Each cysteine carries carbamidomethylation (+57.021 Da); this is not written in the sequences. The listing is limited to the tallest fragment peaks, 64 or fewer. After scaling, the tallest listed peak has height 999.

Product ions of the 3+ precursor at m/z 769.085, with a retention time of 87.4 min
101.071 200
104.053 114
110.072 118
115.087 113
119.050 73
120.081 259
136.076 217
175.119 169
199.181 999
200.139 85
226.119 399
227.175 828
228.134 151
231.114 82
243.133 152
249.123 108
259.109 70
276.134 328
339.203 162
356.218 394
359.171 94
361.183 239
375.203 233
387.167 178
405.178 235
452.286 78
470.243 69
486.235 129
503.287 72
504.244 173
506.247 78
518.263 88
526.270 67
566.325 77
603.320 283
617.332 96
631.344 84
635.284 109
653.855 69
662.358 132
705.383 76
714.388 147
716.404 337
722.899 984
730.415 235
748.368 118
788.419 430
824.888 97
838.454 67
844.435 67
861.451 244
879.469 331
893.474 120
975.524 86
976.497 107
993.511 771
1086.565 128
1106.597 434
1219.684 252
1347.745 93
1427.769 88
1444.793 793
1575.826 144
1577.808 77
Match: ILEFQVMPQLLN(deam)YLKADRL
Confidence in the match: good
Alternatives: none close
Modified residues: deamidation on N12
Formula: C107H173N25O29S
Intensity explained: 69%
Bond coverage: 9 of 18
Protein's organism: Homo sapiens
Measured neutral mass: 2304.233 Da
Order taken from the database: L10-N12, Y13-L19
What each peak is: 1219.684 (y10); 1347.745 (y11); 1444.793 (y12); 722.899 (y12²⁺); 1575.826 (y13); 788.419 (y13²⁺); 975.524 (y16²⁺); 227.175 (b2); 356.218 (b3); 503.287 (b4); 631.344 (b5); 730.415 (b6); 861.451 (b7); 1086.565 (b9); 1427.769 (b12); 976.497 (y8-NH3); 714.388 (y12-NH3²⁺); 893.474 (y15-NH3²⁺); 844.435 (b7-NH3); 199.181 (a2); 200.139 (internal KA); 226.119 (internal PQ); 228.134 (internal QV); 231.114 (internal VM); 243.133 (internal LE); 276.134 (internal FQ); 339.203 (internal PQL); 359.171 (internal QVM); 375.203 (internal FQV); 387.167 (internal EFQ-H2O); 405.178 (internal EFQ); 452.286 (internal PQLL); 470.243 (internal MPQL); 504.244 (internal EFQV); 518.263 (internal LEFQ); 101.071 (Imm-Q); 104.053 (Imm-M); 120.081 (Imm-F); 136.076 (Imm-Y)

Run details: Sample origin: Homo sapiens. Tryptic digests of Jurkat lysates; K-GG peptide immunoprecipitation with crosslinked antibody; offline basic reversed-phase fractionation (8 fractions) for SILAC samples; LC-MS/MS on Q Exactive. Precursors were fragmented using HCD.